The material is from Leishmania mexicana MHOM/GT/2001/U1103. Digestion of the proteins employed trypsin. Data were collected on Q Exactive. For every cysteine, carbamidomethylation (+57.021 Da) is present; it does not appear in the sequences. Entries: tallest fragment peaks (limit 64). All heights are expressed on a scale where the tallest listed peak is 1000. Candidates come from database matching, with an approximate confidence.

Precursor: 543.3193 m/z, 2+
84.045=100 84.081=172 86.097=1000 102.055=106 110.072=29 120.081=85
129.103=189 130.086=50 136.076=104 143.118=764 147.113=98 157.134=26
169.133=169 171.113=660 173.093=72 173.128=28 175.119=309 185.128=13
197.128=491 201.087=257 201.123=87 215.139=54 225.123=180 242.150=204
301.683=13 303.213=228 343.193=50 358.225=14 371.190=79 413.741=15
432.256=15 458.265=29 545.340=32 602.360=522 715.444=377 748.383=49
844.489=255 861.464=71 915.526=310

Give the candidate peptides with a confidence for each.
GLAELGLEKR
Est. probability: 0.99
Alternatives: none close

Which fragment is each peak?
- immonium E-H2O, 84.05
- immonium K-NH3, 84.08
- immonium L/I, 86.10
- immonium E, 102.06
- a2, 143.12
- LA-CO internal, 157.13
- b2, 171.11
- AE-CO internal, 173.09
- y1, 175.12
- LA internal, 185.13
- AE internal, 201.09
- b3, 242.15
- y5^2+, 301.68
- y2, 303.21
- y6^2+, 358.23
- b4, 371.19
- y7-H2O^2+, 413.74
- y3, 432.26
- y8^2+, 458.27
- y4, 545.34
- y5, 602.36
- y6, 715.44
- y7, 844.49
- y8, 915.53

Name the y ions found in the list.
y1, y2, y3, y4, y5, y6, y7 and y8.

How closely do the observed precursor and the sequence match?
Theoretical m/z = 543.3193, thus error = 0.0 ppm.

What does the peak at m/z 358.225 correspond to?
mz=358.225; ion=y6^2+; description=the last 6 residues (LGLEKR), charge 2+